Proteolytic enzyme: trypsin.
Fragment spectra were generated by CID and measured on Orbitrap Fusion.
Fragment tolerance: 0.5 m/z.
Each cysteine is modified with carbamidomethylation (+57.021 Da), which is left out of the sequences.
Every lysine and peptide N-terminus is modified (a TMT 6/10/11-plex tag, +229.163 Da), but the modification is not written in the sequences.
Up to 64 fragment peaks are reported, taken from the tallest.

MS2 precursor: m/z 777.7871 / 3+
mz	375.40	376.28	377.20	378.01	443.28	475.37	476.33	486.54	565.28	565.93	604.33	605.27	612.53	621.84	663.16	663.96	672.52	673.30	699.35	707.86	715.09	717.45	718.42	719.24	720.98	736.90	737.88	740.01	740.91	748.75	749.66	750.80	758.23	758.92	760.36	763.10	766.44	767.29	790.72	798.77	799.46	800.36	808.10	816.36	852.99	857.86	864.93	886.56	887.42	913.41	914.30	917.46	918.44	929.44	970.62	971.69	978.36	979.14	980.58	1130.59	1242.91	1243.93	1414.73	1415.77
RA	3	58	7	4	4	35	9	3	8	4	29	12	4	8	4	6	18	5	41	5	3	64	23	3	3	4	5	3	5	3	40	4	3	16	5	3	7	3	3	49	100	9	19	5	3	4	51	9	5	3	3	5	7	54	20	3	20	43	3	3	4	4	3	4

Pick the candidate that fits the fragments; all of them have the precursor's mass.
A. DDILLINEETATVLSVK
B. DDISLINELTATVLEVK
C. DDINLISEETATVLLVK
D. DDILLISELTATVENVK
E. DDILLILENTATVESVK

Answer: B
Matched fragment ions of the b and y series: 4 for A, 9 for B, 6 for C, 6 for D and 5 for E.

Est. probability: 0.99
Peaks accounted for:
| m/z | ion |
|---|---|
| 717.45 | y4 |
| 376.28 | y1 |
| 929.44 | b15(2+) |
| 864.93 | b14(2+) |
| 749.66 | b12-H2O(2+) |
| 475.37 | y2 |
| 604.33 | y3 |
| 718.42 | y4+i |
| 970.62 | y7-H2O |
| 978.36 | b16(2+) |
| 808.10 | b13(2+) |
| 672.52 | b10(2+) |
| 605.27 | y3+i |
| 476.33 | y2+i |
| 886.56 | b6 |
| 565.28 | b8(2+) |
| 621.84 | b9(2+) |
| 377.20 | y1+i |
| 707.86 | b11(2+) |
| 887.42 | b6+i |
| 1414.73 | b11 |